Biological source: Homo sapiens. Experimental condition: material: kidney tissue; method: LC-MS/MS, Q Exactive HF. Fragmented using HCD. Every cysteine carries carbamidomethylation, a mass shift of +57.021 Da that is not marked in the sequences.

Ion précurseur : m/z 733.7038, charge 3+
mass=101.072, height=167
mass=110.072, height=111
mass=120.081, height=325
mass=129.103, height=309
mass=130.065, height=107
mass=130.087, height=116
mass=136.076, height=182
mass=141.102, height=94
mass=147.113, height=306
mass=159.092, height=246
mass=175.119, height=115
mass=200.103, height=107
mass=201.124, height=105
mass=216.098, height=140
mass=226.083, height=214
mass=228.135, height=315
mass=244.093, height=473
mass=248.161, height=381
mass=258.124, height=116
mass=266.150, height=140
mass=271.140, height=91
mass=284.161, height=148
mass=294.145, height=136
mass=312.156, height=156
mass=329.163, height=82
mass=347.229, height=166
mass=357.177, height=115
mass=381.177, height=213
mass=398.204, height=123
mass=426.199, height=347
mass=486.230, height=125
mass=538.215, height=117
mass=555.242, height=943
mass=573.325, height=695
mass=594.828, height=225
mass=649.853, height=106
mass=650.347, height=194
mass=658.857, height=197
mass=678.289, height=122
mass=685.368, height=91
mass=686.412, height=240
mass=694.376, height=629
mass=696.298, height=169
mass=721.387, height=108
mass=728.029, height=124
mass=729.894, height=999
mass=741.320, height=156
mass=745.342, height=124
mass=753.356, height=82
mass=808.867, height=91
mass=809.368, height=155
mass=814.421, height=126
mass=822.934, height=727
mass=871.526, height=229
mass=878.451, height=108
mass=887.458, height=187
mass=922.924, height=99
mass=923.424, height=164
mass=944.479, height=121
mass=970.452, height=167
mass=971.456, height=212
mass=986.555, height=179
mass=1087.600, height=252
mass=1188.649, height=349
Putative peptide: (-17.03)-QSINEWAAQTTDGKLPEVTK (99%)
Chemical formula: C96H151N25O34; Explained intensity: 80%; Protein match: Serpin H1 (SERPINH1, P50454); Organism: Homo sapiens; Residues whose order the peaks leave open: Q1-I3, G13-K14, P16-E17
Interpreted peaks:
mass=101.072, height=167 <imm. Q>
mass=110.072, height=111 <?>
mass=120.081, height=325 <?>
mass=129.103, height=309 <y1-H2O+>
mass=130.065, height=107 <?>
mass=130.087, height=116 <y1-NH3+>
mass=136.076, height=182 <?>
mass=141.102, height=94 <?>
mass=147.113, height=306 <y1+>
mass=159.092, height=246 <imm. W>
mass=175.119, height=115 <?>
mass=200.103, height=107 <int(AQ)>
mass=201.124, height=105 <int(SI)>
mass=216.098, height=140 <int(NE-CO)>
mass=226.083, height=214 <int(NE-H2O)>
mass=228.135, height=315 <int(IN)>
mass=244.093, height=473 <int(NE)>
mass=248.161, height=381 <y2+>
mass=258.124, height=116 <int(WA)>
mass=266.150, height=140 <?>
mass=271.140, height=91 <int(AAQ)>
mass=284.161, height=148 <a3+>
mass=294.145, height=136 <b3-H2O+>
mass=312.156, height=156 <b3+>
mass=329.163, height=82 <int(WAA)>
mass=347.229, height=166 <y3+>
mass=357.177, height=115 <int(INE)>
mass=381.177, height=213 <?>
mass=398.204, height=123 <a4+>
mass=426.199, height=347 <b4+>
mass=486.230, height=125 <?>
mass=538.215, height=117 <b5-NH3+>
mass=555.242, height=943 <b5+>
mass=573.325, height=695 <y5+>
mass=594.828, height=225 <y11++>
mass=649.853, height=106 <y12-H2O++>
mass=650.347, height=194 <y12-NH3++>
mass=658.857, height=197 <y12++>
mass=678.289, height=122 <?>
mass=685.368, height=91 <y13-H2O++>
mass=686.412, height=240 <y6+>
mass=694.376, height=629 <y13++>
mass=696.298, height=169 <?>
mass=721.387, height=108 <y14-NH3++>
mass=728.029, height=124 <prec-NH3+++>
mass=729.894, height=999 <y14++>
mass=741.320, height=156 <b6+>
mass=745.342, height=124 <?>
mass=753.356, height=82 <?>
mass=808.867, height=91 <?>
mass=809.368, height=155 <?>
mass=814.421, height=126 <y15-NH3++>
mass=822.934, height=727 <y15++>
mass=871.526, height=229 <y8+>
mass=878.451, height=108 <y16-H2O++>
mass=887.458, height=187 <y16++>
mass=922.924, height=99 <?>
mass=923.424, height=164 <?>
mass=944.479, height=121 <y17++>
mass=970.452, height=167 <?>
mass=971.456, height=212 <?>
mass=986.555, height=179 <y9+>
mass=1087.600, height=252 <y10+>
mass=1188.649, height=349 <y11+>